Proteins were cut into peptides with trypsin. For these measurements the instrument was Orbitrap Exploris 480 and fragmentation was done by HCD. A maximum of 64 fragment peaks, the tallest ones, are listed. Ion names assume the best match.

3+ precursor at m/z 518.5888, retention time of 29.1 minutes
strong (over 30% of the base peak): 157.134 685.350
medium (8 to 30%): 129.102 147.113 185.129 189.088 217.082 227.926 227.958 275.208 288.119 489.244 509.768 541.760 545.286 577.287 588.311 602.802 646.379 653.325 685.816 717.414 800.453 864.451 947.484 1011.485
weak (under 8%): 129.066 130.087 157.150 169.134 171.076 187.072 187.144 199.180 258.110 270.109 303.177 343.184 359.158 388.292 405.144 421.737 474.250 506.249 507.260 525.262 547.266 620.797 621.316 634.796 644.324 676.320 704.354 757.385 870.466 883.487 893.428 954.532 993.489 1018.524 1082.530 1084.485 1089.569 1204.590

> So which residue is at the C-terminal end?
Lysine, written K.

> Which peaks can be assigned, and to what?
129.102 y1-H2O
130.087 y1-NH3
147.113 y1
157.134 a2
185.129 b2
187.072 internal DA
189.088 internal TD-CO
217.082 internal TD
258.110 internal DAA
270.109 internal TDA-H2O
275.208 y2
288.119 internal TDA
359.158 internal TDAA
388.292 y3
405.144 internal DAAM(ox)
474.250 y8-CH4SO^2
506.249 y8^2
509.768 y9-CH4SO^2
525.262 b6-H2O
541.760 y9^2
545.286 y10-CH4SO^2
577.287 y10^2
602.802 y11-CH4SO^2
634.796 y11^2
646.379 y5
676.320 y12-H2O^2
717.414 y6
800.453 y7-CH4SO
864.451 y7
947.484 y8-CH4SO
1011.485 y8
1018.524 y9-CH4SO
1082.530 y9
1089.569 y10-CH4SO
1204.590 y11-CH4SO

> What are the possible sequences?
AITDAAM(ox)M(ox)AEELKK [almost certain, 99%]

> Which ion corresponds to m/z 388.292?
The ion observed at m/z 388.292 is y3. It represents the last 3 residues (LKK), charge 1+.